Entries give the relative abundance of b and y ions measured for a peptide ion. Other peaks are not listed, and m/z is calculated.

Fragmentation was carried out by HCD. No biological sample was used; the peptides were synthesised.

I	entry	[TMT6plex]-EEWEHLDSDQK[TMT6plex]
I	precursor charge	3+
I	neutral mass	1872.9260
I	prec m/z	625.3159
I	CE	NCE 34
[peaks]
359.213 | 6 = b1
376.276 | 20 = y1
467.756 | 1 = y6++
470.722 | 100 = b5++
488.255 | 20 = b2
504.334 | 38 = y2
527.264 | 11 = b6++
536.285 | 11 = y7++
584.777 | 32 = b7++
619.361 | 9 = y3
628.293 | 4 = b8++
674.335 | 20 = b3
685.807 | 9 = b9++
706.393 | 28 = y4
749.836 | 2 = b10++
803.377 | 79 = b4
821.420 | 47 = y5
934.504 | 15 = y6
940.436 | 8 = b5
1071.563 | 1 = y7

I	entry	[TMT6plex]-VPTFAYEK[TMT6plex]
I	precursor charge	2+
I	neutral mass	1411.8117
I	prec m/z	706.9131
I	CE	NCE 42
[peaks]
329.239 | 100 = b1
376.276 | 56 = y1
426.291 | 3 = b2
505.318 | 27 = y2
527.339 | 6 = b3
668.382 | 22 = y3
674.407 | 5 = b4
739.419 | 17 = y4
745.445 | 4 = b5
886.487 | 9 = y5
908.508 | 1 = b6
987.535 | 6 = y6
1084.588 | 19 = y7

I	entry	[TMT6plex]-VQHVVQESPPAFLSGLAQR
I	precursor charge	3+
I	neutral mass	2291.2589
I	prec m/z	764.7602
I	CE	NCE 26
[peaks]
175.119 | 5 = y1
297.682 | 11 = b3++
347.216 | 16 = b4++
396.750 | 16 = b5++
460.779 | 21 = b6++
525.301 | 26 = b7++
568.817 | 42 = b8++
578.827 | 100 = y11++
594.356 | 16 = b3
617.343 | 11 = b9++
631.352 | 11 = y6
693.424 | 16 = b4
701.388 | 5 = b11++
744.436 | 26 = y7
792.493 | 21 = b5
891.505 | 5 = y8
962.542 | 5 = y9
1049.594 | 11 = b7
1059.595 | 32 = y10
1136.626 | 26 = b8
1156.647 | 37 = y11
1243.679 | 16 = y12
1372.722 | 5 = y13

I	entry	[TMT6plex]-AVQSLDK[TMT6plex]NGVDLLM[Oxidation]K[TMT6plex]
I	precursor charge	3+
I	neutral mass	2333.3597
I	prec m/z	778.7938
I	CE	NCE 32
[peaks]
301.207 | 18 = b1
376.276 | 16 = y1
400.276 | 18 = b2
523.311 | 9 = y2
528.334 | 11 = b3
600.871 | 11 = b7++
615.366 | 7 = b4
636.395 | 7 = y3
657.893 | 16 = b8++
728.450 | 7 = b5
735.938 | 27 = b10++
746.452 | 44 = y9++
749.479 | 22 = y4
793.451 | 100 = b11++
803.966 | 4 = y10++
843.477 | 44 = b6
849.993 | 24 = b12++
860.508 | 4 = y11++
864.506 | 9 = y5
904.024 | 7 = y12++
906.535 | 24 = b13++
968.053 | 11 = y13++
980.053 | 7 = b14++
1017.587 | 11 = y14++
1020.596 | 7 = y7
1134.639 | 2 = y8

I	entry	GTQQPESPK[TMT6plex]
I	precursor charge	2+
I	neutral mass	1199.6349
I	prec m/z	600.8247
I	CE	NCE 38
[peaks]
159.076 | 5 = b2
287.135 | 9 = b3
376.276 | 14 = y1
393.732 | 7 = y5++
415.194 | 5 = b4
473.328 | 64 = y2
512.246 | 2 = b5
560.361 | 33 = y3
689.403 | 10 = y4
786.456 | 100 = y5
914.514 | 2 = y6

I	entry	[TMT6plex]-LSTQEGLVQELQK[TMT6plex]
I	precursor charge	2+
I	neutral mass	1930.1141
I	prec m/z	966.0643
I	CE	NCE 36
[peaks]
343.254 | 85 = b1
376.276 | 100 = y1
430.286 | 58 = b2
487.298 | 20 = y6++
504.334 | 73 = y2
531.334 | 38 = b3
617.418 | 64 = y3
659.393 | 46 = b4
746.461 | 40 = y4
788.435 | 55 = b5
845.457 | 73 = b6
874.520 | 52 = y5
958.541 | 77 = b7
973.588 | 34 = y6
1057.609 | 48 = b8
1086.672 | 8 = y7
1143.693 | 33 = y8
1185.668 | 24 = b9
1272.736 | 15 = y9
1314.710 | 27 = b10
1400.795 | 8 = y10
1427.794 | 11 = b11
1501.842 | 7 = y11
1555.853 | 7 = b12
1588.874 | 14 = y12